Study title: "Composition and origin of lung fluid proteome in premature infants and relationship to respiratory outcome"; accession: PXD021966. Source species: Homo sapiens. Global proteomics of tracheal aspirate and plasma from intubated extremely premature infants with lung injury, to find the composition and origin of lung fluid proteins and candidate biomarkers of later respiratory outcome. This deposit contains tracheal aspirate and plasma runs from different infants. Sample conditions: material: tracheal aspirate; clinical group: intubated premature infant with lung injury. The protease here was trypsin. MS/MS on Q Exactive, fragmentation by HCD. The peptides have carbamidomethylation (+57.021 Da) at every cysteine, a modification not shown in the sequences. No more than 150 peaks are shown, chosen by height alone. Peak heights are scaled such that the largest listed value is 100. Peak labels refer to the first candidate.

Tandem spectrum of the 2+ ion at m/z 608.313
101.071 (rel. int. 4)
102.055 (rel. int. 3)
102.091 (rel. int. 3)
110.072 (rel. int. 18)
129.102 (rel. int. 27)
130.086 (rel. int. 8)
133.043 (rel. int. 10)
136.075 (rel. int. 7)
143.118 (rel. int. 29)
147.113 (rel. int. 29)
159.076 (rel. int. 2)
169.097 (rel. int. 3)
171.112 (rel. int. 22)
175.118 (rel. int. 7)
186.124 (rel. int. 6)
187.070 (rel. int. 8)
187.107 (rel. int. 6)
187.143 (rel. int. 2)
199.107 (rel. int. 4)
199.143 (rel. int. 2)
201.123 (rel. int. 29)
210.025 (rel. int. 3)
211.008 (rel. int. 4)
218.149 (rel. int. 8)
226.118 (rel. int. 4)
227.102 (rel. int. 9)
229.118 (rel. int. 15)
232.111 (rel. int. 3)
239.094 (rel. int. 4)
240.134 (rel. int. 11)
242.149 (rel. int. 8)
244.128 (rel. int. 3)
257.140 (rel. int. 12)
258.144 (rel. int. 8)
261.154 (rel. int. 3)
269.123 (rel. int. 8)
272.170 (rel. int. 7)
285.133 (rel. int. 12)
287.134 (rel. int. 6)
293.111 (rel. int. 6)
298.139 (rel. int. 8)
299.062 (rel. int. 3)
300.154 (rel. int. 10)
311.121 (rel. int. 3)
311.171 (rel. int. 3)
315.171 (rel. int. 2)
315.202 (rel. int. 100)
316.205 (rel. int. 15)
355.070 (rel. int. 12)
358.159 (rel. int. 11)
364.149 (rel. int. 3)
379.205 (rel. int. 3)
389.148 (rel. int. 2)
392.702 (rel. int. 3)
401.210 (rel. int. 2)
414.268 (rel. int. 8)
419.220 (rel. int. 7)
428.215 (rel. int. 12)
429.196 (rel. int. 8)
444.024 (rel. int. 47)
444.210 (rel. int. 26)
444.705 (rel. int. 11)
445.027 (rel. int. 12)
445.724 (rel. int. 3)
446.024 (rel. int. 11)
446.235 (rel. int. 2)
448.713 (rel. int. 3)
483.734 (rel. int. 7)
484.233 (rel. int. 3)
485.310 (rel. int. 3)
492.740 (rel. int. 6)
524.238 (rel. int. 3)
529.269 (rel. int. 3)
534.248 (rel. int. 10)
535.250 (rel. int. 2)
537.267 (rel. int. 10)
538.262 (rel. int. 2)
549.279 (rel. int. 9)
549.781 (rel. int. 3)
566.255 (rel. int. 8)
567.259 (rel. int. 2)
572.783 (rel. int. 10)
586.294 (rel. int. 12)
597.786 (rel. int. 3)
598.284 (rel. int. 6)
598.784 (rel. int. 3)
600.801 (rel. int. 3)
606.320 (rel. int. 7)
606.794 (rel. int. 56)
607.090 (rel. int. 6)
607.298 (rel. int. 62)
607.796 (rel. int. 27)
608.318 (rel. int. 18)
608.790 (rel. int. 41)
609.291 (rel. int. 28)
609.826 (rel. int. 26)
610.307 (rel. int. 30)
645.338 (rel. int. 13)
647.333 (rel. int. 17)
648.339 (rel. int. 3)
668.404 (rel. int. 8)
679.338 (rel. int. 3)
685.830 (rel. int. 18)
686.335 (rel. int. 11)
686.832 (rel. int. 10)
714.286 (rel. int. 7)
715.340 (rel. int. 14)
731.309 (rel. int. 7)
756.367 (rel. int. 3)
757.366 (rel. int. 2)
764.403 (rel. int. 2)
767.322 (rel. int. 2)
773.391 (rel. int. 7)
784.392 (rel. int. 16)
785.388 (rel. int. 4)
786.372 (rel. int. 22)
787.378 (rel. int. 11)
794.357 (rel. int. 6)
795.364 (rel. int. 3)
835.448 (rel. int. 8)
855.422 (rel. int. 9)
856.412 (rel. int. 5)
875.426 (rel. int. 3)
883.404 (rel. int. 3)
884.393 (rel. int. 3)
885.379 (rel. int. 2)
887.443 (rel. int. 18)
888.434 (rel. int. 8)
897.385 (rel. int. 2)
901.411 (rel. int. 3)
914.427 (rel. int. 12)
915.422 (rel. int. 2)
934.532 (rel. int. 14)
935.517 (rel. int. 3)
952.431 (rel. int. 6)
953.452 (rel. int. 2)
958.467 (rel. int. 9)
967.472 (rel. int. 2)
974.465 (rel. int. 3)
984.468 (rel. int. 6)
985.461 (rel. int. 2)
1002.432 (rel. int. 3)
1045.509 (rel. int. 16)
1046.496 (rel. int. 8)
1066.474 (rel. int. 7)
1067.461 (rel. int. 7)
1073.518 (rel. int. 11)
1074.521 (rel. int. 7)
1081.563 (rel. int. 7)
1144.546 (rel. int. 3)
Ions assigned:
mz,ion
147.11,y1 +K
218.15,y2 +A
315.20,y3 +P
414.27,y4 +V
485.31,y5 +A
645.34,y6 +C
773.39,y7 +Q
887.44,y8 +N
958.47,y9 +A
1045.51,y10 +S
171.11,b2 +GL
731.31,b7
901.41,b9 +AV
129.10,y1-H2O
130.09,y1-NH3
201.12,y2-NH3
756.37,y7-NH3
240.13,b3-H2O
311.17,b4-H2O
714.29,b7-NH3
883.40,b9-H2O
884.39,b9-NH3
143.12,a2
101.07,Q immonium
133.04,C(cam) immonium
316.21,y3 M+1
757.37,y7-NH3 M+1
Assignment: GLSANQCAVPAK (high)
PTMs: only the fixed ones; Molecular formula: C50H86N16O17S; Calculated monoisotopic mass: 1214.6078 Da; Intensity explained: 27%; Bonds covered: 10 of 11; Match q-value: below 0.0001; Species: Homo sapiens; Termini: one end was not made by the enzyme; Order not fixed by the main ion series: G1-L2